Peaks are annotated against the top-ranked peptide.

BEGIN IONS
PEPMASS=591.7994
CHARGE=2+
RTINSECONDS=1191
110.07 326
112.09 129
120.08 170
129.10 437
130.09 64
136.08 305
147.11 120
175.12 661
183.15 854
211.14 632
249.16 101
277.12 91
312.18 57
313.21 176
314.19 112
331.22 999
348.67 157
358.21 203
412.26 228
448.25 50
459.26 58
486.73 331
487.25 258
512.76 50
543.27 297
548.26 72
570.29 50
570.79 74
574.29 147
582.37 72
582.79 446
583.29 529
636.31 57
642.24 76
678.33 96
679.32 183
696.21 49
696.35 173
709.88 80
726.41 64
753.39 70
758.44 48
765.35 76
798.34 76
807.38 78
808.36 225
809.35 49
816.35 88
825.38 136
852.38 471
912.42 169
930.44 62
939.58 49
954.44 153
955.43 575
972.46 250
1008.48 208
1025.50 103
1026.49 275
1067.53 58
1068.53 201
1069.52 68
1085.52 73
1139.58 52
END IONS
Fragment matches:
R-NH3 immonium: 112.09
F immonium: 120.08
Y immonium: 136.08
y1: 175.12
a2: 183.15
b2: 211.14
internal-FE: 277.12
y2-H2O: 313.21
y2-NH3: 314.19
y2: 331.22
y5++: 348.67
b3: 358.21
a4: 459.26
y7++: 486.73
b4: 487.25
y8++: 543.27
b5: 574.29
precursor-H2O++: 582.79
precursor-NH3++: 583.29
y5-H2O: 678.33
y5-NH3: 679.32
y5: 696.35
y6-NH3: 808.36
y6: 825.38
b7: 852.38
y7-H2O: 954.44
y7-NH3: 955.43
y7: 972.46
b8: 1008.48
y8-H2O: 1067.53
Proposed sequence: PLFESYDRR
Estimated confidence: very strong
Other contenders: n/a
Molecular formula: C53H79N15O16
Calculated monoisotopic mass: 1181.5829 Da
Error: +1.1 ppm
Matched intensity: 72%
From protein: GGGtGRT protein (Amuc_1903, B2UNK1)
Position in protein: 2-10
Organism: Akkermansia muciniphila
Precursor neutral mass: 1181.584 Da
Order not fixed by the main ion series: Y6-D7

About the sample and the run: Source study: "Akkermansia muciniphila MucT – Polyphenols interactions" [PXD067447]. The sample was obtained from Akkermansia muciniphila ATCC BAA-835. The sample: strain: MucT (ATCC BAA-835); material: cells; medium: basal medium; treatment: vehicle control; time: 21 h. Digestion: trypsin. These are HCD spectra acquired on Orbitrap Exploris 480.